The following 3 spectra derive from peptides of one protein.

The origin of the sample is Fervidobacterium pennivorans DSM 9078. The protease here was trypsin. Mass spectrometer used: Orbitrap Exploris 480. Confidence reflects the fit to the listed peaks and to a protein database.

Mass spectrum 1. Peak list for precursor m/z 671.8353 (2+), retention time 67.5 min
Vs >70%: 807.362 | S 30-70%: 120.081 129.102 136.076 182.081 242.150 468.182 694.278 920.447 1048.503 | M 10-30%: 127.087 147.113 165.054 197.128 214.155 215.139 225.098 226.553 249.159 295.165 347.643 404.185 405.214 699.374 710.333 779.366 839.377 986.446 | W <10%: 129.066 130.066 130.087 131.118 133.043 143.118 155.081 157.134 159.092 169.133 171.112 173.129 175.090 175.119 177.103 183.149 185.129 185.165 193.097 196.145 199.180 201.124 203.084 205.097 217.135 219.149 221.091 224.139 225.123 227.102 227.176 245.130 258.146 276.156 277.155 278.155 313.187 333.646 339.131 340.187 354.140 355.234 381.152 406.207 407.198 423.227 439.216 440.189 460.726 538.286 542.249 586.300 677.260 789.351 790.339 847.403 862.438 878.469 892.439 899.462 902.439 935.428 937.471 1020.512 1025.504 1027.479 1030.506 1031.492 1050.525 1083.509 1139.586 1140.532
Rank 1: SHENPEIIQLY
ID confidence: 99%
Alternative assignments: none in contention
Annotation: 807.362 = b7; 694.278 = b6; 136.076 = Imm-Y; 920.447 = b8; 182.081 = y1; 242.150 = int. IQ; 468.182 = b4; 1048.503 = b9; 295.165 = y2; 779.366 = a7; 404.185 = b7^2+; 225.098 = b2; 347.643 = b6^2+; 405.214 = y3-H2O; 214.155 = int. IQ-CO; 354.140 = b3; 199.180 = int. II-CO; 789.351 = b7-H2O; 790.339 = b7-NH3; 340.187 = int. PEI; 902.439 = b8-H2O; 227.102 = int. PE; 355.234 = int. IIQ; 460.726 = b8^2+; 227.176 = int. II; 423.227 = y3; 277.155 = y2-H2O; 339.131 = b6-NH3^2+; 1020.512 = a9; 440.189 = a4; 381.152 = int. HEN

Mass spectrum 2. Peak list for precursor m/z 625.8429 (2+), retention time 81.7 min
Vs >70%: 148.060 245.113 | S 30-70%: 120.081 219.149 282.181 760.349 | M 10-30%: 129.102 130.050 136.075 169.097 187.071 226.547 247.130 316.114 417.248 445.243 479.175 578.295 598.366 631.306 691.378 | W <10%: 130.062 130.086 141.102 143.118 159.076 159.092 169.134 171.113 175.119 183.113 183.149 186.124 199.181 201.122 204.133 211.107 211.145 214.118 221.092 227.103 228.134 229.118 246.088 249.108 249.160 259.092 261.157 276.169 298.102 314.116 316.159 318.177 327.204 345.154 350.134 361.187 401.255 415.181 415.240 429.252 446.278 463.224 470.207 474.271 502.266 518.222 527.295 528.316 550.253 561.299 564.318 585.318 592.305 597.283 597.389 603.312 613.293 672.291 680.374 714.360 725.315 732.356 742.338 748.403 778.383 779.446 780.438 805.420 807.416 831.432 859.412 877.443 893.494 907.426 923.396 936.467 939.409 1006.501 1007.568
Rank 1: FKGISFVNLPE
ID confidence: 99%
Alternative assignments: none in contention
Annotation: 245.113 = y2; 148.060 = y1; 120.081 = Imm-F; 130.050 = y1-H2O; 893.494 = b8; 429.252 = b4-NH3; 805.420 = y7; 779.446 = b7; 227.103 = y2-H2O; 680.374 = b6; 327.204 = int. VNL; 474.271 = int. FVNL; 276.169 = b2; 361.187 = int. FVN; 446.278 = b4

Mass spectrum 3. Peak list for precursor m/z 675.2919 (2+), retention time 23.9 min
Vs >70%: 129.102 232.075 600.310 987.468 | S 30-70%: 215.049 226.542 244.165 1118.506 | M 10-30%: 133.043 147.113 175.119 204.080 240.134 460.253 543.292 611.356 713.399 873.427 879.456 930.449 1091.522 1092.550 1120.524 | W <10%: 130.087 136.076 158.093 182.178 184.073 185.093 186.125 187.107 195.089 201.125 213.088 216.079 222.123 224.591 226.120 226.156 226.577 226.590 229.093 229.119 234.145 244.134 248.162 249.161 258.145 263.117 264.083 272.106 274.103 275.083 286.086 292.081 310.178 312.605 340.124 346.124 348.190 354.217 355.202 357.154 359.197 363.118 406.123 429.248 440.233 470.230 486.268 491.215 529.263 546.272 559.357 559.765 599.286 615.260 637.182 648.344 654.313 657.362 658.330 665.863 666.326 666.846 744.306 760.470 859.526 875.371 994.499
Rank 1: AC[Carbamidomethyl]MGGC[Carbamidomethyl]IGGGGQPK
ID confidence: 99%
Alternative assignments: none in contention
Annotation: 232.075 = b2; 129.102 = y1-H2O; 600.310 = y7; 987.468 = y11; 244.165 = y2; 1118.506 = y12; 204.080 = a2; 930.449 = y10; 147.113 = y1; 713.399 = y8; 873.427 = y9; 133.043 = Imm-C(cam); 543.292 = y6; 226.156 = y2-H2O; 486.268 = y5; 130.087 = y1-NH3; 275.083 = int. GGC[Carbamidomethyl]; 429.248 = y4; 406.123 = int. C[Carbamidomethyl]MGG; 354.217 = y3-H2O; 355.202 = y3-NH3; 559.765 = y12^2+; 264.083 = int. C[Carbamidomethyl]M-CO; 637.182 = b6; 363.118 = b3; 226.120 = int. QP; 292.081 = int. C[Carbamidomethyl]M; 229.093 = int. GGGG

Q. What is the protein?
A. Hydrogenase, Fe-only (Ferpe_0291, H9UA89).

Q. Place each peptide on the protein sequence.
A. FKGISFVNLPE (389-399), ACMGGCIGGGGQPK (497-510), SHENPEIIQLY (536-546).

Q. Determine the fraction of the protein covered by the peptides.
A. 6% (36 of 583 residues).